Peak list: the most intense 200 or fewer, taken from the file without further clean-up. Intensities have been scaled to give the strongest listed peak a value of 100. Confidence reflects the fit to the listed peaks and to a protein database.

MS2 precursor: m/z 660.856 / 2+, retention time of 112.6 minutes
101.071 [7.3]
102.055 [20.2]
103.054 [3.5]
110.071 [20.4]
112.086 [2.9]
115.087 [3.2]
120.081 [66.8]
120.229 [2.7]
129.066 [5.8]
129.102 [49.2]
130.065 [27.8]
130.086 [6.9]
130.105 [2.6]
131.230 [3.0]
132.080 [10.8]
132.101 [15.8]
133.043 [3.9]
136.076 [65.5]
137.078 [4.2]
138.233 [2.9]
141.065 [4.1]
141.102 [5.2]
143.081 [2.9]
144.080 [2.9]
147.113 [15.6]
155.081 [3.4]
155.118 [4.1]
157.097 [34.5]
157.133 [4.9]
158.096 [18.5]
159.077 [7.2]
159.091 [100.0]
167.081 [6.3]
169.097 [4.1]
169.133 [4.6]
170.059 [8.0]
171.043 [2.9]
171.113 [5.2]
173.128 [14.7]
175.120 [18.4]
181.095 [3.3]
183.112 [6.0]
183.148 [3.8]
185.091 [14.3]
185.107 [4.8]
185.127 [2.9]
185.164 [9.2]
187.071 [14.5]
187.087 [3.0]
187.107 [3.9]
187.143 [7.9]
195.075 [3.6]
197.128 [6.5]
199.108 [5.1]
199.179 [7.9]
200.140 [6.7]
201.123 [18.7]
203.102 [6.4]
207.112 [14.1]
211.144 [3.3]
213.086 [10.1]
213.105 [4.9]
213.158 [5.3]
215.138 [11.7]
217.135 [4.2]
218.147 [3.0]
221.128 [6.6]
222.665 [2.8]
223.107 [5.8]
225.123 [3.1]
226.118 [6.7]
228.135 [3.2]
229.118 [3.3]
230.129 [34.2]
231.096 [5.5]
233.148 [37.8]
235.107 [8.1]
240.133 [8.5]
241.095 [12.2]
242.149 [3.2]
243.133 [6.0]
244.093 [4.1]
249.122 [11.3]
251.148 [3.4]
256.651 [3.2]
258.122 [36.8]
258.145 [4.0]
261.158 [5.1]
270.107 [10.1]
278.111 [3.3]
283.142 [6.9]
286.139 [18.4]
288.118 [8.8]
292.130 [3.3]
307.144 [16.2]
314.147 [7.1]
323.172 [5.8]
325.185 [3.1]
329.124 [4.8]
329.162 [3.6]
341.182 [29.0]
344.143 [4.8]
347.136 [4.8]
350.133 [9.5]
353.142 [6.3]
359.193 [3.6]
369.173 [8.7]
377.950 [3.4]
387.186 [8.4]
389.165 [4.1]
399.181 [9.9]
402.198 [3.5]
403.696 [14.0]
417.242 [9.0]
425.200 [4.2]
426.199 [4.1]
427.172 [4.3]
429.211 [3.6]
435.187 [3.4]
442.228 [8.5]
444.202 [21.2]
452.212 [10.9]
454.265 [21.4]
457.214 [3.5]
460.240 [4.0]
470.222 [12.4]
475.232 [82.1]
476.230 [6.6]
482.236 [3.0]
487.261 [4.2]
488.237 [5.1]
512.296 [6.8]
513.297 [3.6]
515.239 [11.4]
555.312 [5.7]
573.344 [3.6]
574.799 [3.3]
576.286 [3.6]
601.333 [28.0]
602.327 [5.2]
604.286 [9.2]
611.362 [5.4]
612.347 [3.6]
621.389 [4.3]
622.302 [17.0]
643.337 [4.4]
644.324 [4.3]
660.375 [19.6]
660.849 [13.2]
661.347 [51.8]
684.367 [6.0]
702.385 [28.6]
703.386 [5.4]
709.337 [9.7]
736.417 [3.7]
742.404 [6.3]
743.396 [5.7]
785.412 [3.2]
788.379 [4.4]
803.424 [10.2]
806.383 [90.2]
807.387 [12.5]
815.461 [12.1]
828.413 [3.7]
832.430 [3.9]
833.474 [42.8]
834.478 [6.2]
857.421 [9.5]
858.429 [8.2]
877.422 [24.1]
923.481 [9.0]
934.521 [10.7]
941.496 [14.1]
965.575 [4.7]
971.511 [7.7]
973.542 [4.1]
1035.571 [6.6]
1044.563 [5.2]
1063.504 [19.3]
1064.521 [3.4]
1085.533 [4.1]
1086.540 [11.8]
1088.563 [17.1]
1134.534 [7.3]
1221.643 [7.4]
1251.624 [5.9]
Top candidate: VGETTPDKLFTL - 0.99
Molecular formula: C60H97N13O20; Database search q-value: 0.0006
Ion assignments: 132.101 y1 | 233.148 y2 | 621.389 y5 | 736.417 y6 | 833.474 y7 | 417.242 y7^2 | 934.521 y8 | 1035.571 y9 | 1221.643 y11 | 157.097 b2 | 286.139 b3 | 387.186 b4 | 488.237 b5 | 828.413 b8 | 941.496 b9 | 1088.563 b10 | 215.138 y2-H2O | 815.461 y7-H2O | 369.173 b4-H2O | 470.222 b5-H2O | 923.481 b9-H2O | 129.102 a2 | 258.145 a3 | 359.193 a4 | 460.240 a5 | 270.107 GET-H2O internal | 288.118 GET internal | 341.182 PDK internal | 389.165 GETT internal | 442.228 TPDK internal | 454.265 PDKL internal | 601.333 PDKLF internal | 702.385 PDKLFT internal | 102.055 imm. E | 120.081 imm. F | 130.105 a2 M+1 | 703.386 PDKLFT internal M+1 | 834.478 y7 M+1

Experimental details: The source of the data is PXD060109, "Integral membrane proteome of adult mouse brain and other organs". Sample organism: Mus musculus. Digestion: trypsin.